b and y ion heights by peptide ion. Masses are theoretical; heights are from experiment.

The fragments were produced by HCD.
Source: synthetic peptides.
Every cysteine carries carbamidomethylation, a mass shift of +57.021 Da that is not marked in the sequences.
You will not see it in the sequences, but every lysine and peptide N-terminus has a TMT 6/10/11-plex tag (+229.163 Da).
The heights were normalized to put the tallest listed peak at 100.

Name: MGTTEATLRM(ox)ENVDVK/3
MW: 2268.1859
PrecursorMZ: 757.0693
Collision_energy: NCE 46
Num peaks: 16
361.211 24 b1
376.276 100 y1
418.232 12 b2
475.344 67 y2
519.280 21 b3
590.371 21 y3
595.824 5 b9++
620.328 26 b4
689.440 6 y4
749.370 44 b5
803.482 5 y5
820.407 32 b6
921.455 28 b7
932.525 4 y6
1034.539 10 b8
1079.560 6 y7

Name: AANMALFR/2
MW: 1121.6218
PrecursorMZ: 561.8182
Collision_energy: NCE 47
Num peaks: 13
175.119 94 y1
301.207 32 b1
322.187 14 y2
372.244 26 b2
435.271 6 y3
486.287 100 b3
506.309 6 y4
617.328 59 b4
637.349 4 y5
688.365 32 b5
751.392 2 y6
801.449 4 b6
822.429 4 y7

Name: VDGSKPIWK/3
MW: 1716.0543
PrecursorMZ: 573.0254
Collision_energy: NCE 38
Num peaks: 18
329.239 35 b1
376.276 62 y1
444.266 90 b2
473.292 71 b5++
501.287 9 b3
521.818 9 b6++
562.355 74 y2
565.379 21 y5++
578.361 36 b7++
588.319 15 b4
608.895 7 y6++
637.405 95 y7++
671.400 15 b8++
675.439 12 y3
694.919 44 y8++
772.492 100 y4
945.577 8 b5
1155.714 3 b7

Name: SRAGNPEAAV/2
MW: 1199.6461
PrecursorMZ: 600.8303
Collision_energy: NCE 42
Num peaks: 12
118.086 8 y1
189.123 10 y2
358.206 17 b5++
406.732 18 b6++
471.254 100 b7++
473.303 2 b2
486.256 2 y5
506.772 36 b8++
542.291 10 b9++
715.405 12 b5
941.500 10 b7
1012.537 2 b8

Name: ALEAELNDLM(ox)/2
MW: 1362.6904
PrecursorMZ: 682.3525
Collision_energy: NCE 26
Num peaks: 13
166.053 97 y1
279.137 40 y2
301.207 2 b1
394.164 11 y3
414.291 5 b2
508.207 11 y4
614.371 19 b4
621.291 5 y5
743.414 83 b5
856.498 50 b6
970.541 31 b7
1085.568 100 b8
1198.652 70 b9

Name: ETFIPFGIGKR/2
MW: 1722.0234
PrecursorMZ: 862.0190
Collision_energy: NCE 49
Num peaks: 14
175.119 30 y1
359.213 100 b1
460.260 95 b2
502.316 1 y7++
532.377 1 y2
589.398 3 y3
607.329 43 b3
702.482 2 y4
720.413 9 b4
759.504 4 y5
817.466 2 b5
906.572 2 y6
1003.625 11 y7
1364.825 2 y10

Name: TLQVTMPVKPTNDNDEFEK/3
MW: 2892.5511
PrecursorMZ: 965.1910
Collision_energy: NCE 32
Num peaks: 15
331.218 25 b1
376.276 50 y1
572.361 50 b3
671.429 25 b4
728.952 100 b9++
772.477 25 b5
781.429 25 y4
897.967 25 y11++
903.517 50 b6
942.537 50 b13++
947.502 25 y12++
996.028 75 y13++
1010.499 25 y6
1112.072 25 y15++
1437.670 75 y10

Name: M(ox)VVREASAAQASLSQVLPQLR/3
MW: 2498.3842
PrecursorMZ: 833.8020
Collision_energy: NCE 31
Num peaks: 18
175.119 29 y1
513.314 100 y4
626.398 57 y5
644.848 43 b10++
680.366 43 b11++
723.882 43 b12++
725.467 43 y6
780.424 29 b13++
823.940 29 b14++
853.525 29 y7
887.970 29 b15++
937.504 43 b16++
940.557 86 y8
963.032 14 y18++
994.046 43 b17++
1053.641 29 y9
1140.674 57 y10
1211.711 14 y11

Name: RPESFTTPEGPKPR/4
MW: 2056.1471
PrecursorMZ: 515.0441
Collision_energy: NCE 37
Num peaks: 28
175.119 8 y1
193.639 6 b1++
272.172 9 y2
306.687 13 b3++
337.205 7 y7+++
350.203 9 b4++
363.745 6 y4++
392.256 100 y5++
423.737 4 b5++
456.777 4 y6++
474.261 13 b6++
505.303 54 y7++
524.785 39 b7++
555.827 16 y8++
557.968 1 y13+++
573.311 3 b8++
596.002 18 b12+++
606.351 26 y9++
637.833 38 b9++
666.343 11 b10++
679.885 11 y10++
723.401 13 y11++
783.504 3 y5
836.449 7 y13++
846.467 1 b5
947.515 3 b6
1009.599 5 y7
1048.562 7 b7

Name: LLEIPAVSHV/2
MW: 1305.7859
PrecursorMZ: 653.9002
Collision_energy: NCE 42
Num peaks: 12
255.145 45 y2
342.177 17 y3
343.254 27 b1
441.246 2 y4
456.338 21 b2
585.381 100 b3
609.336 4 y6
698.465 58 b4
795.518 5 b5
866.555 16 b6
965.623 3 b7
1052.655 2 b8

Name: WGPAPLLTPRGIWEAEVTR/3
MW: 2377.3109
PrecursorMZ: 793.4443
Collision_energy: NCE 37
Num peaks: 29
175.119 76 y1
276.167 9 y2
375.235 50 y3
416.250 67 b1
473.271 41 b2
504.278 5 y4
575.315 47 y5
641.361 100 b4
657.352 23 y11++
659.895 10 b10++
704.357 8 y6
707.875 6 y12++
744.948 7 b12++
764.418 8 y13++
837.988 12 b13++
851.498 51 b6
869.486 16 y15++
890.437 19 y7
902.509 41 b14++
905.005 4 y16++
938.028 21 b15++
953.531 44 y17++
964.582 20 b7
982.042 92 y18++
1002.549 57 b16++
1052.083 10 b17++
1060.542 26 y9
1065.629 12 b8
1102.607 19 b18++

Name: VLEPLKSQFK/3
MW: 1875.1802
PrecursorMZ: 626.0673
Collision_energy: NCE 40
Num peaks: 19
329.239 86 b1
376.276 42 y1
442.323 59 b2
523.344 34 y2
548.350 11 y5++
569.884 14 b6++
571.365 81 b3
604.892 5 y6++
613.400 5 b7++
651.403 14 y3
653.418 100 y7++
668.418 11 b4
677.429 9 b8++
717.940 16 y8++
738.435 52 y4
750.963 5 b9++
774.482 34 y9++
781.502 16 b5
1305.829 16 y7

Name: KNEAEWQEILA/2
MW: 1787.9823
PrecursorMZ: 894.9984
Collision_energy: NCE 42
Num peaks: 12
203.139 7 y2
515.800 100 b5++
587.428 10 b1
608.840 26 b6++
672.869 24 b7++
701.471 6 b2
737.391 7 b8++
830.514 12 b3
901.551 9 b4
1030.593 20 b5
1216.673 5 b6
1344.731 1 b7